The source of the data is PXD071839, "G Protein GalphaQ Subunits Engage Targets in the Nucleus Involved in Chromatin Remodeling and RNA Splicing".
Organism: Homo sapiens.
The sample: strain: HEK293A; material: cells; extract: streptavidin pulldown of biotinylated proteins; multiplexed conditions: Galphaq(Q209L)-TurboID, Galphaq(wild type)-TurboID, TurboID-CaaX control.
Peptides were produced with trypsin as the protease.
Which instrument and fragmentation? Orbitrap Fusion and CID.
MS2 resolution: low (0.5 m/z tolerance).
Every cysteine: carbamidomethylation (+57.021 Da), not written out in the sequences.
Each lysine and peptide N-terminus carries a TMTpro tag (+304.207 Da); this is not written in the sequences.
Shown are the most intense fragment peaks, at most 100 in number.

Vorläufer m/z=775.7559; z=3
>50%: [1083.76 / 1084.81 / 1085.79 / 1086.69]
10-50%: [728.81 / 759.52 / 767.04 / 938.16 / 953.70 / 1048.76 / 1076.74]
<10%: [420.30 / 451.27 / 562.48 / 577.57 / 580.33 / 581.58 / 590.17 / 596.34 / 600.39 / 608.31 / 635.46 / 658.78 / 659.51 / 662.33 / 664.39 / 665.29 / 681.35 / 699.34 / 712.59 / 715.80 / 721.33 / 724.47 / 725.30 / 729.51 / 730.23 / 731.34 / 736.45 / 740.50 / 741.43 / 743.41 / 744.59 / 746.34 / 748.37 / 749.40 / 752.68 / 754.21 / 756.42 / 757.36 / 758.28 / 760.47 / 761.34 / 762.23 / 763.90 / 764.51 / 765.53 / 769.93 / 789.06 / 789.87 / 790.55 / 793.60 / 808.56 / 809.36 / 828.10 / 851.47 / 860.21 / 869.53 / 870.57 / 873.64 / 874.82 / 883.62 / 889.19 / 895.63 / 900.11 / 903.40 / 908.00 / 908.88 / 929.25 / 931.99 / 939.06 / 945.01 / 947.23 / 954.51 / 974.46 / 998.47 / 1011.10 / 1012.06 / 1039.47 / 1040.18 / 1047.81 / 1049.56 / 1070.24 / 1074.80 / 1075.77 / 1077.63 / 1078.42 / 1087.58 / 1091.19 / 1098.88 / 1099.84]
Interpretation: DTSTVSKEECEK (confidence 99%)
Modifications: only the fixed ones; Chemical formula: C79[13C]21H168N18[15N]6O35S; Error: +4.6 ppm; Matched intensity: 14%; Bonds covered: 7 of 11; From protein: Microtubule-actin cross-linking factor 1, isoforms 6/7 (MACF1, O94854); Species: Homo sapiens; Observed mass: 2324.246 Da; Stretches of unproven order: T2-S3, T4-V5, S6-K7, C10-E11
Peak annotations: y11++ 953.70, y7++ 759.52, b11++ 938.16, b8++ 728.81, b1+ 420.30, y3+ 740.50, y1+ 451.27, y4+ 869.53, b5+ 808.56, y5+ 998.47, b3+ 608.31, y3+ M+1 741.43, y4+ M+1 870.57